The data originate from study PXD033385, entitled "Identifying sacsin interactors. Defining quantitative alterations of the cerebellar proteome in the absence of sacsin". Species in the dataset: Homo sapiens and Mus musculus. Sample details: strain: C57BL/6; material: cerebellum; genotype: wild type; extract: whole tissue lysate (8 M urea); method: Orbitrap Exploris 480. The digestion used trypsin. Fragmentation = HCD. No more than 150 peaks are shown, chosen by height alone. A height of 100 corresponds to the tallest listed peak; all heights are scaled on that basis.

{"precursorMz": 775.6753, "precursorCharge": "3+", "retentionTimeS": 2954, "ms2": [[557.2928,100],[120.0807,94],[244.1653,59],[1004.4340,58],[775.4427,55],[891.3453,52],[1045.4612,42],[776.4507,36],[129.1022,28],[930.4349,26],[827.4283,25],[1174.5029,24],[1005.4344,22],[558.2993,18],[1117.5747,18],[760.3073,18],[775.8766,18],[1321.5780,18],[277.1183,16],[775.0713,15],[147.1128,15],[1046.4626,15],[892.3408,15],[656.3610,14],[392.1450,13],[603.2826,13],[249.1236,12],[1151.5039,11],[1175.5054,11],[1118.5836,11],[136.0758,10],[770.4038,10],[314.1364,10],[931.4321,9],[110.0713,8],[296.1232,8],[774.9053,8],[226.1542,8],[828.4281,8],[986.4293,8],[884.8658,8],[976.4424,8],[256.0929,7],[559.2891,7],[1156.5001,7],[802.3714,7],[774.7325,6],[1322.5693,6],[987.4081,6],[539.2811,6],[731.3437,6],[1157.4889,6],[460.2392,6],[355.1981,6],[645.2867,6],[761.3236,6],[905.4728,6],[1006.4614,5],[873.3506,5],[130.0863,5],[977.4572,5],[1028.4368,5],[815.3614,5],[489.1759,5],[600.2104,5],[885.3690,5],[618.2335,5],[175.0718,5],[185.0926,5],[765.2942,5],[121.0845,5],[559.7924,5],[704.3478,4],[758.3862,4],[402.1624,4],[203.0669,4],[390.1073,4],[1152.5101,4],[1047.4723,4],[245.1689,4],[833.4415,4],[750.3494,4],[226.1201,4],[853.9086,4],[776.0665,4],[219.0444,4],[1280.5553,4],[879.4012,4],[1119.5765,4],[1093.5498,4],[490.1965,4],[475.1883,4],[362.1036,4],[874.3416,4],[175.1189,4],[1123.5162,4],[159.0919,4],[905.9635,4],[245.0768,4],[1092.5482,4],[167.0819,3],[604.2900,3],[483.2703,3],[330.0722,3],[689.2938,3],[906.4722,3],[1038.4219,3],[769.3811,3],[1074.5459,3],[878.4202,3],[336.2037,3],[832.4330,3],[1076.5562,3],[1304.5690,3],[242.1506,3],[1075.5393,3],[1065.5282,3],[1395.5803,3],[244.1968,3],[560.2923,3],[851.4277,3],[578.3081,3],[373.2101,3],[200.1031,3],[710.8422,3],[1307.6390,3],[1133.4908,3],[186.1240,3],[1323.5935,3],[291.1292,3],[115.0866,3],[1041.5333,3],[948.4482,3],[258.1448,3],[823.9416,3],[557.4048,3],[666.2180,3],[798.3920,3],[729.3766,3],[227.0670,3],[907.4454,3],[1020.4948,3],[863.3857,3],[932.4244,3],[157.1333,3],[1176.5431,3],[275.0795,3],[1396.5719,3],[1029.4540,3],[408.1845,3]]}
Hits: {"DSAQKDDMIFEDCGNVPSEPK": "90%"}
Modifications: none | Monoisotopic mass: 2323.9937 Da | Matched intensity: 67% | Bond coverage: 17 of 20 | From protein: Sodium/potassium-transporting ATPase subunit beta-1 (Atp1b1, P14094) | Protein positions: 114-134 | Measured neutral mass: 2324.004 Da | Residues whose order the peaks leave open: D1-S2, A3-Q4, K5-D6
Matched peaks:
- imm. F, 120.0807
- imm. F M+1, 121.0845
- y1-H2O, 129.1022
- y1-NH3, 130.0863
- y1, 147.1128
- internal PS-H2O, 167.0819
- a2, 175.0718
- internal PS, 185.0926
- internal AQ, 200.1031
- b2, 203.0669
- internal DC, 219.0444
- y2-H2O, 226.1542
- internal ED-H2O, 227.0670
- y2, 244.1653
- internal ED, 245.0768
- y2 M+1, 245.1689
- internal FE-CO, 249.1236
- b3-H2O, 256.0929
- internal CGN, 275.0795
- internal FE, 277.1183
- b6-H2O 2+, 314.1364
- y3-H2O, 355.1981
- internal DDM, 362.1036
- y3, 373.2101
- internal DCGN, 390.1073
- internal FED, 392.1450
- b4, 402.1624
- y4, 460.2392
- internal DDMI, 475.1883
- internal KDDM, 490.1965
- y5-H2O, 539.2811
- y5, 557.2928
- y5 M+1, 558.2993
- b6, 645.2867
- y6, 656.3610
- b7, 760.3073
- y7, 770.4038
- y8, 827.4283
- y8 M+1, 828.4281
- b8-H2O, 873.3506
- b16 2+, 884.8658
- b16 2+ M+1, 885.3690
- b8, 891.3453
- b8 M+1, 892.3408
- y9, 930.4349
- y9 M+1, 931.4321
- a9, 976.4424
- b9-H2O, 986.4293
- b9-NH3, 987.4081
- b9, 1004.4340
- b9 M+1, 1005.4344
- y10-NH3, 1028.4368
- y10, 1045.4612
- y10 M+1, 1046.4626
- y10 M+2, 1047.4723
- a10, 1123.5162
- b10-H2O, 1133.4908
- b10, 1151.5039
- b10 M+1, 1152.5101
- y11-H2O, 1156.5001
- y11-NH3, 1157.4889
- y11, 1174.5029
- y11 M+1, 1175.5054
- b11, 1280.5553
- y12, 1321.5780
- b12, 1395.5803
- b12 M+1, 1396.5719